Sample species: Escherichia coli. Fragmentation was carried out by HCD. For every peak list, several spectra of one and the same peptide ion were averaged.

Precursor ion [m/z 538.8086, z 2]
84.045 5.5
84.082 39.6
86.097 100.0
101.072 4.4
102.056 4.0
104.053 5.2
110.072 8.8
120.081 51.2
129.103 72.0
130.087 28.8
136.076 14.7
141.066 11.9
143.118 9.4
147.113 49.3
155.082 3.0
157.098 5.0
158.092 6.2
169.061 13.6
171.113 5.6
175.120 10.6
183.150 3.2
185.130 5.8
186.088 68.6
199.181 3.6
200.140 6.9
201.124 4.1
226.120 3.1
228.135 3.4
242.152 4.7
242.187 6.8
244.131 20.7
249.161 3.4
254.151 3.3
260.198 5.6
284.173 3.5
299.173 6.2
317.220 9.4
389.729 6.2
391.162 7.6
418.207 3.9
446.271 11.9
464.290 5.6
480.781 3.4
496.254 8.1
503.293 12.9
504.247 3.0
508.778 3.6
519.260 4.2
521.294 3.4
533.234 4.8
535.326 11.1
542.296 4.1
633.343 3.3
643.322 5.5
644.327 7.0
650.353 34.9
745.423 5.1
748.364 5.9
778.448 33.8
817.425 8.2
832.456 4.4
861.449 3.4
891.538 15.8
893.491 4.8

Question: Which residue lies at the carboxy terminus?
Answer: K (lysine).

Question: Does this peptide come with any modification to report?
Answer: No, there is none to report.

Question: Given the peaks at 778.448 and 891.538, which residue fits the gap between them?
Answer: The separation is 113.090, consistent with leucine or isoleucine (L/I) at residue mass 113.084.

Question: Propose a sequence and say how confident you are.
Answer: ANLKDAFGIK
Conf.: firm

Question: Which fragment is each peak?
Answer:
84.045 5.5 unknown
84.082 39.6 immonium K-NH3
86.097 100.0 immonium L/I
101.072 4.4 unknown
102.056 4.0 unknown
104.053 5.2 unknown
110.072 8.8 unknown
120.081 51.2 immonium F
129.103 72.0 y1-H2O
130.087 28.8 y1-NH3
136.076 14.7 unknown
141.066 11.9 unknown
143.118 9.4 int. GI-CO
147.113 49.3 y1
155.082 3.0 unknown
157.098 5.0 unknown
158.092 6.2 a2
169.061 13.6 b2-NH3
171.113 5.6 int. GI
175.120 10.6 unknown
183.150 3.2 unknown
185.130 5.8 unknown
186.088 68.6 b2
199.181 3.6 unknown
200.140 6.9 int. NL-CO
201.124 4.1 unknown
226.120 3.1 unknown
228.135 3.4 int. NL
242.152 4.7 unknown
242.187 6.8 y2-H2O
244.131 20.7 int. KD
249.161 3.4 unknown
254.151 3.3 unknown
260.198 5.6 y2
284.173 3.5 unknown
299.173 6.2 b3
317.220 9.4 y3
389.729 6.2 y7^2
391.162 7.6 int. DAFG
418.207 3.9 unknown
446.271 11.9 y8^2
464.290 5.6 y4
480.781 3.4 unknown
496.254 8.1 unknown
503.293 12.9 y9^2
504.247 3.0 unknown
508.778 3.6 unknown
519.260 4.2 unknown
521.294 3.4 unknown
533.234 4.8 unknown
535.326 11.1 y5
542.296 4.1 b5
633.343 3.3 unknown
643.322 5.5 unknown
644.327 7.0 unknown
650.353 34.9 y6
745.423 5.1 unknown
748.364 5.9 unknown
778.448 33.8 y7
817.425 8.2 b8
832.456 4.4 unknown
861.449 3.4 unknown
891.538 15.8 y8
893.491 4.8 unknown

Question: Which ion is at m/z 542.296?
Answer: At m/z 542.296 the ion is b5, which denotes the first 5 residues (ANLKD), charge 1+.

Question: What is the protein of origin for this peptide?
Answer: Ribosome maturation factor RimM (rimM, P0A7X6), residues 143 to 152.

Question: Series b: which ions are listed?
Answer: b2, b3, b5 and b8.

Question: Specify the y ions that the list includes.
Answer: y1, y2, y3, y4, y5, y6, y7, y8 and y9.